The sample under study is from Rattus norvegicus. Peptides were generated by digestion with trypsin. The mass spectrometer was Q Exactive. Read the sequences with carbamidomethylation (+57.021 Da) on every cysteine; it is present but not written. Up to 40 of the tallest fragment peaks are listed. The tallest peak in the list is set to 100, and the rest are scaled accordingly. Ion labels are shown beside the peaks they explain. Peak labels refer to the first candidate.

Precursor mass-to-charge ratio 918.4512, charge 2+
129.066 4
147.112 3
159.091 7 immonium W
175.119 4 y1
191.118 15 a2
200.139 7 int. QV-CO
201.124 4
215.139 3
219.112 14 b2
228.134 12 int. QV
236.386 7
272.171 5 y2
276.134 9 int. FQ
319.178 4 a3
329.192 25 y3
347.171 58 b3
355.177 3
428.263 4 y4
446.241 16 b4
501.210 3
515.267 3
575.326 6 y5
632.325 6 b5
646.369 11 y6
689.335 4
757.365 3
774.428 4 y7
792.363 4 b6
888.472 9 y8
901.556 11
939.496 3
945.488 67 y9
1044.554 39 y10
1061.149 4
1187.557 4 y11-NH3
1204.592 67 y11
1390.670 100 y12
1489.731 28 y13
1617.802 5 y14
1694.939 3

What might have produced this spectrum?
1. AFQVWCVGNQAFVGPR | very high, 99%

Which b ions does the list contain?
b2, b3, b4, b5 and b6.

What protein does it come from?
Very-long-chain 3-oxoacyl-CoA reductase (Hsd17b12, Q6P7R8), residues 33 to 48.

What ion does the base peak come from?
m/z 1390.670 corresponds to y12, i.e. the last 12 residues (WCVGNQAFVGPR), charge 1+.

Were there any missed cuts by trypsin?
Zero missed sites.